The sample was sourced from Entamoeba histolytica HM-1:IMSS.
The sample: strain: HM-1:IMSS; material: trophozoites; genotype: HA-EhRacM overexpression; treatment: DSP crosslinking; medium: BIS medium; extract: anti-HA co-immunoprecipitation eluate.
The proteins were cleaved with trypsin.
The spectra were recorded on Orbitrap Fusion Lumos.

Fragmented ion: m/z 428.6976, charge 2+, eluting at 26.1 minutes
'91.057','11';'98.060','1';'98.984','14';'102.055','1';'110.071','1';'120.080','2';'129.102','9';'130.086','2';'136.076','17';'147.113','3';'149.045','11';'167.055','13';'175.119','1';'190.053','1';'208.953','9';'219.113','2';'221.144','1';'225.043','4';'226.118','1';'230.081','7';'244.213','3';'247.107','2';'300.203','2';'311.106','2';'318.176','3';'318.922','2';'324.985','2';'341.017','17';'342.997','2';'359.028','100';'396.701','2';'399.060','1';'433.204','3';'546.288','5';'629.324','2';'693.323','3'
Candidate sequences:
1) YM[Oxidation]IDGNK (0.90)
PTMs: oxidation on M2 | Elemental formula: C36H57N9O13S | Theoretical neutral mass: 855.3797 Da | Cleavages seen: 5 of 6 | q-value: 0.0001 | Source protein: Peptidase, putative (EHI_175020, C4LZM7) | Location: 224-230 | Organism: Entamoeba histolytica | Stretches of unproven order: G5-N6
Peak identities: y1-18 at 129.102, y1-17 at 130.086, Imm-Y at 136.076, y1 at 147.113, b2-64 at 247.107, b2 at 311.106, y3 at 318.176, precursor-64^2+ at 396.701, y4 at 433.204, y5 at 546.288, y6-64 at 629.324, y6 at 693.323